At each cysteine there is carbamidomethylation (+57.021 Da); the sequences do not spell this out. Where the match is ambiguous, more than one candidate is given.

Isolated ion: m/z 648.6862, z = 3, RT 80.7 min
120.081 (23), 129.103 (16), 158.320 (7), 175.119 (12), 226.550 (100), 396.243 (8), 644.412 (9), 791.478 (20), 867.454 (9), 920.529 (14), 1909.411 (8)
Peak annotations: y1 +R at 175.119; y5 at 644.412; y6 +F at 791.478; y6++ at 396.243; y7 +E at 920.529; y15++ at 867.454; imm F at 120.081
Candidate: IPQEAGLDSIEFLDKIR
Estimated confidence: probable
Formula: C87H142N22O28; Precursor error: +0.2 ppm; Bonds covered: 5 of 16; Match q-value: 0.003; From protein: Succinate dehydrogenase [ubiquinone] flavoprotein subunit, mitochondrial (FOMPIDRAFT_1024584, S8E591); Precursor neutral mass: 1943.037 Da; Cleavage: one end was not made by the enzyme

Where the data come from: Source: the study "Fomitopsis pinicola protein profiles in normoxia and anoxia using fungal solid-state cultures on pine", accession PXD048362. Organism(s): Fomitopsis pinicola. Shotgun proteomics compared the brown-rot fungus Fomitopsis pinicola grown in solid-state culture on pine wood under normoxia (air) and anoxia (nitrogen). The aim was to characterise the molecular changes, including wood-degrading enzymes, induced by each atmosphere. Cleavage enzyme: trypsin. Analysis was carried out on Orbitrap Exploris 480.